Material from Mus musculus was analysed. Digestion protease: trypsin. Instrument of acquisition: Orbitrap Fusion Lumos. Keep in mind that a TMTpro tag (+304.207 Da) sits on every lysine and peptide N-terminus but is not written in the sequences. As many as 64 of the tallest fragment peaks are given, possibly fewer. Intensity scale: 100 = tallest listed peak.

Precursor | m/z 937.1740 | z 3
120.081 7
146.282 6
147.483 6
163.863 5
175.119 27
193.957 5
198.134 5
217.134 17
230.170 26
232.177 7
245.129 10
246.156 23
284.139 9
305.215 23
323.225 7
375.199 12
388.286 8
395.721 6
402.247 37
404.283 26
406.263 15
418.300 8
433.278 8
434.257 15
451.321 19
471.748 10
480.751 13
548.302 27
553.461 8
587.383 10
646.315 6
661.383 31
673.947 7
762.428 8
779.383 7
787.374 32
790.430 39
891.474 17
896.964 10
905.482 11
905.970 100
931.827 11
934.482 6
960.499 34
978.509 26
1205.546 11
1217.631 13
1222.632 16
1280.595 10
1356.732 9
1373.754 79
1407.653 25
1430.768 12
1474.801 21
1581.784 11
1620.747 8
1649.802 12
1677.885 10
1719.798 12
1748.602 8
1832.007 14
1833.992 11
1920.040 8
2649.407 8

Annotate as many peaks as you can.
- y9, 1373.754
- b4, 790.430
- b6-18, 960.499
- y6, 787.374
- b3, 661.383
- y1, 175.119
- b2, 548.302
- b6, 978.509
- y2, 246.156
- tag ion, 305.215
- y10, 1474.801
- int. PF-28, 217.134
- b5, 891.474
- b8, 1222.632
- a1, 406.263
- b1, 434.257
- y13, 1832.007
- y3, 375.199
- int. PF, 245.129
- int. PGK, 587.383
- int. PW, 284.139
- y9-17, 1356.732
- a4, 762.428
- immonium F, 120.081

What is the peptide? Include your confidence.
ENLETSPFITPGKPWEEAR (confident, 99%)

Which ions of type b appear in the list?
b1, b2, b3, b4, b5, b6 and b8.

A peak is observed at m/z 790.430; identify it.
The ion observed at m/z 790.430 is b4. It represents the first 4 residues (ENLE), charge 1+.

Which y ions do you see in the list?
y1, y2, y3, y6, y9, y10 and y13.

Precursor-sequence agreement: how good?
Theory gives m/z 937.1721; the error is then +2.1 ppm.